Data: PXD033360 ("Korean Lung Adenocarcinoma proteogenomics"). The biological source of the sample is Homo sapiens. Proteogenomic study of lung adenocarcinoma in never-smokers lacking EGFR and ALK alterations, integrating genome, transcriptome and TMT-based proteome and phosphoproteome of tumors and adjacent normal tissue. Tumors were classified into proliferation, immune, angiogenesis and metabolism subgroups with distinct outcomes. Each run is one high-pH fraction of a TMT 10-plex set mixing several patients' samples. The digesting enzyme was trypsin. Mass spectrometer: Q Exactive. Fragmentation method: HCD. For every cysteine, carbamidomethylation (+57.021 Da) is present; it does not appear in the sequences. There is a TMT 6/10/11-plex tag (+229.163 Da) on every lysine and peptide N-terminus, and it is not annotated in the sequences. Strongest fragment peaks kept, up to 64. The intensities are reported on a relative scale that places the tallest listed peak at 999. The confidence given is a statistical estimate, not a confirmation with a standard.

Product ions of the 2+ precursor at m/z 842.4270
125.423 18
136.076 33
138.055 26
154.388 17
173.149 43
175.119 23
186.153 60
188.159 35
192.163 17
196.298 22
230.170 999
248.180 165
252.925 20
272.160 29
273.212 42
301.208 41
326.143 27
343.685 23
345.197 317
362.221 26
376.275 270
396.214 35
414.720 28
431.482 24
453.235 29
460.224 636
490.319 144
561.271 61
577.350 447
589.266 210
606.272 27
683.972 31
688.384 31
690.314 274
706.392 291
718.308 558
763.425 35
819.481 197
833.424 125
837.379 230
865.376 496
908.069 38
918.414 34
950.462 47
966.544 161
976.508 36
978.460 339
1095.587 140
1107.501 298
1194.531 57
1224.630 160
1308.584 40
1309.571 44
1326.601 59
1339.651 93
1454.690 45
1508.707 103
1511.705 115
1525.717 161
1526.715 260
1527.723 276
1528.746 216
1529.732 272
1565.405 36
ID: DDEEFIESNK
Match probability: 99%
Modified residues: only the fixed ones
Elemental formula: C67[13C]8H116N14[15N]2O27
Monoisotopic mass: 1682.8405 Da
Error: -0.6 ppm
Matched intensity: 72%
Backbone bonds with an ion: 9 of 9
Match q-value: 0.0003
Measured neutral mass: 1682.839 Da
Annotated peaks:
* 230.17 = cleaved tag
* 345.20 = b1
* 376.28 = y1
* 460.22 = b2
* 490.32 = y2
* 561.27 = a3
* 577.35 = y3
* 589.27 = b3
* 688.38 = y4-H2O
* 690.31 = a4
* 706.39 = y4
* 718.31 = b4
* 819.48 = y5
* 833.42 = parent-H2O²⁺
* 837.38 = a5
* 865.38 = b5
* 950.46 = a6
* 966.54 = y6
* 978.46 = b6
* 1095.59 = y7
* 1107.50 = b7
* 1194.53 = b8
* 1224.63 = y8
* 1308.58 = b9
* 1339.65 = y9